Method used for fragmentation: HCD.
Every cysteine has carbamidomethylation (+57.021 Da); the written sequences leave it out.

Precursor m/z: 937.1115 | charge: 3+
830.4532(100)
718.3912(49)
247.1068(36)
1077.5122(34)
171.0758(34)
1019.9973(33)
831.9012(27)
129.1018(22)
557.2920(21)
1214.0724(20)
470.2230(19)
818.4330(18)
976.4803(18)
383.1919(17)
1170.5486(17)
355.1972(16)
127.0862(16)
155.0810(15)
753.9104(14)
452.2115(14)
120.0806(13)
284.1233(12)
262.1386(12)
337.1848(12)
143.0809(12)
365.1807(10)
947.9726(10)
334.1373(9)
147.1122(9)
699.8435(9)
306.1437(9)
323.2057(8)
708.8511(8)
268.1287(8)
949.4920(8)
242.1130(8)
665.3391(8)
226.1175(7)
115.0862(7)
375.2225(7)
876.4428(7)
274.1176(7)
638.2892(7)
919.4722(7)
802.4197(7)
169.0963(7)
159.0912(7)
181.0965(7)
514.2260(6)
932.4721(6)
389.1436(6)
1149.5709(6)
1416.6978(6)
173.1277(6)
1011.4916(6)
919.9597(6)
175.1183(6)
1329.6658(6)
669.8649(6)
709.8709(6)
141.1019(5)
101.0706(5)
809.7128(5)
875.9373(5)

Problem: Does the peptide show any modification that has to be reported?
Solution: Yep: cyclisation to pyroglutamate on the N-terminus.

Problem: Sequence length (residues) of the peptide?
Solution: 27 residues long.

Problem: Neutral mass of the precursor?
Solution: M = (m/z − 1.00728) × 3 = 2808.313 Da.

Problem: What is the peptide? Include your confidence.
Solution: [Gln->pyro-Glu]-QATVSWDSGGSDEAPPKPSRPGYPSPR
Confidence: very high, 99%

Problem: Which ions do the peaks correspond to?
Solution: {"y(1)": 175.1183, "y(10)^2": 557.2920, "y(12)^2": 669.8649, "y(13)^2": 718.3912, "y(14)^2": 753.9104, "y(15)^2": 818.4330, "y(16)^2": 875.9373, "y(18)^2": 947.9726, "y(19)^2": 976.4803, "y(20)^2": 1019.9973, "y(21)^2": 1077.5122, "y(22)^2": 1170.5486, "y(23)^2": 1214.0724, "b(3)": 284.1233, "b(4)": 383.1919, "b(5)": 470.2230, "y(20)-NH3^2": 1011.4916, "b(4)-H2O": 365.1807, "b(5)-H2O": 452.2115, "b(6)-H2O": 638.2892, "a(2)": 155.0810, "a(4)": 355.1972, "internal AP-CO": 141.1019, "internal AP": 169.0963, "internal SW": 274.1176, "internal PPK": 323.2057, "internal SWD": 389.1436, "imm. Q": 101.0706, "imm. W": 159.0912, "y(16)^2 isotope": 876.4428}

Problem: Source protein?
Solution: Focal adhesion kinase 1 (PTK2, Q05397), residues 698 to 724.

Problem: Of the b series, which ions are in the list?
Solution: b3, b4 and b5.